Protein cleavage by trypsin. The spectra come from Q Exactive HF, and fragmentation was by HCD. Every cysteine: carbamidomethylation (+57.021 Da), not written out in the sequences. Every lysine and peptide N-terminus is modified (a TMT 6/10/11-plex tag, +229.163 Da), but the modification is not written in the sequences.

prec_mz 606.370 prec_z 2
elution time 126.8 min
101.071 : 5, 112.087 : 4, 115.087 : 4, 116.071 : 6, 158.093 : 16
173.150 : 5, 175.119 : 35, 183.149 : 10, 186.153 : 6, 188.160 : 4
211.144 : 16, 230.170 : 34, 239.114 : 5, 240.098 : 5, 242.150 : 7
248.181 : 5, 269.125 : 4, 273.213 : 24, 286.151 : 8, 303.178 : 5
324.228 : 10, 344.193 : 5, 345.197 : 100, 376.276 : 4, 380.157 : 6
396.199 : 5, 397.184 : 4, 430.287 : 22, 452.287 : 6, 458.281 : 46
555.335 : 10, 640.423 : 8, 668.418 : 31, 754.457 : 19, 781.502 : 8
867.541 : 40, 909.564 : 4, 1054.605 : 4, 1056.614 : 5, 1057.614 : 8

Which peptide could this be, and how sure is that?
DIPLLQQR (confidence 0.99)

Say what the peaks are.
345.197 (b1), 458.281 (b2), 867.541 (y7), 175.119 (y1), 230.170 (whole tag), 668.418 (b4), 430.287 (a2), 754.457 (y6), 211.144 (internal-IP), 158.093 (y1-NH3), 555.335 (b3), 324.228 (internal-IPL), 183.149 (internal-IP-CO), 781.502 (b5), 286.151 (y2-NH3), 640.423 (a4), 242.150 (internal-LQ), 452.287 (internal-PLLQ), 101.071 (imm. Q), 303.178 (y2), 112.087 (imm. R-NH3), 909.564 (b6)

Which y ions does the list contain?
y1, y2, y6 and y7.